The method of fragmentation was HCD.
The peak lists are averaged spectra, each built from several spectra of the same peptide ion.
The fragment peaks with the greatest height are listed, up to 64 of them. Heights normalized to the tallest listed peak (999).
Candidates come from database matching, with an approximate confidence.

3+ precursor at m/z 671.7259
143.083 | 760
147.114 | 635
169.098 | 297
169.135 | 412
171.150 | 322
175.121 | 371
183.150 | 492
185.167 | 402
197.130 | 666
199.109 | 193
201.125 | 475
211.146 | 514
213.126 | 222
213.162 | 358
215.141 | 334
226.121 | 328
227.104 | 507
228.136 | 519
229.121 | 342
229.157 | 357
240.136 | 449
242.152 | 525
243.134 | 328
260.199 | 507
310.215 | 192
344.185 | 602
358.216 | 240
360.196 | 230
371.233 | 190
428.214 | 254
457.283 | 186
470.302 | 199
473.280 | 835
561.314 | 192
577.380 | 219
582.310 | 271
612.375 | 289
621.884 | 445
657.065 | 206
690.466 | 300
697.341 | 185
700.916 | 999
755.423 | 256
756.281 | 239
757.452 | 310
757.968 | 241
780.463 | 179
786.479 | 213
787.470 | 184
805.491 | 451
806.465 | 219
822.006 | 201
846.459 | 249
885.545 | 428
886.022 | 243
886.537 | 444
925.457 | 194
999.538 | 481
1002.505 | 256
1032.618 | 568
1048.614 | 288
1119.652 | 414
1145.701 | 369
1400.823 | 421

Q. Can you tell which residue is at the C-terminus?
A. Lysine, written K.

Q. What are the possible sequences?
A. VVE(co2)KLPAIADKDIGFILK
Match probability: 99%

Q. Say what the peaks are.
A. y1+ 147.114, a2+ 171.150, y2+ 260.199, a3+ 344.185, y5+ 577.380, y6+ 690.466, y13++ 700.916, y14++ 757.452, y7-H2O+ 787.470, y7+ 805.491, y9+ 1048.614, y10+ 1119.652, y13+ 1400.823

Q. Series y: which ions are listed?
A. y1, y2, y5, y6, y7, y9, y10, y13 and y14.

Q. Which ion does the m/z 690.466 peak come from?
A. m/z 690.466 is assigned as y6+, that is, the last 6 residues (IGFILK), charge 1+.

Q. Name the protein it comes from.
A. PEP-dependent dihydroxyacetone kinase, ADP-binding subunit DhaL (dhaL, P76014), residues 49 to 66.